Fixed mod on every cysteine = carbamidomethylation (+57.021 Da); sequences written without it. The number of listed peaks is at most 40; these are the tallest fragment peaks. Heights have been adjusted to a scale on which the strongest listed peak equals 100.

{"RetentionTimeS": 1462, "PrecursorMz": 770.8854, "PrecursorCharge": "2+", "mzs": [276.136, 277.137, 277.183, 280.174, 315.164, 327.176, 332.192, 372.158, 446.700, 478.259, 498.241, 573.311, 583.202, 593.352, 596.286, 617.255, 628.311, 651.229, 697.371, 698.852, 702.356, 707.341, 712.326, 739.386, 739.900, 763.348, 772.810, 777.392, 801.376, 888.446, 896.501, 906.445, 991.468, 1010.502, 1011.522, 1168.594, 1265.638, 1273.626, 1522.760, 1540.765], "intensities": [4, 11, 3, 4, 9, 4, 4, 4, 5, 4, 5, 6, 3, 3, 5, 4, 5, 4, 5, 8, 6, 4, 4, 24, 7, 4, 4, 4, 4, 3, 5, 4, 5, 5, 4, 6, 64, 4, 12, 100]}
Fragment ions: {"precursor": 1540.765, "y12": 1265.638, "y3-NH3": 315.164, "y11": 1168.594, "y9": 1010.502, "b8-H2O++": 446.700, "b11-H2O++": 596.286, "y13++": 697.371, "y3": 332.192, "b2": 276.136}
Best match: M[Oxidation]KPGTDYTISVQGK, good
Modifications: oxidation on M1; Elemental formula: C66H109N17O23S; Precursor mass error: -2.6 ppm; Bond coverage: 5 of 13; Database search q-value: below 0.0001; Measured neutral mass: 1539.756 Da

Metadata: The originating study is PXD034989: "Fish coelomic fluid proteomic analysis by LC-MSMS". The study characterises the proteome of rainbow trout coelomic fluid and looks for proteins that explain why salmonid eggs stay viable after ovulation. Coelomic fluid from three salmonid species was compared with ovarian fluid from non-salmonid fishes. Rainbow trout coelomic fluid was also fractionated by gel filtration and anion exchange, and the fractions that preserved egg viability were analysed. Proteolytic enzyme: trypsin. Acquisition instrument: timsTOF Pro.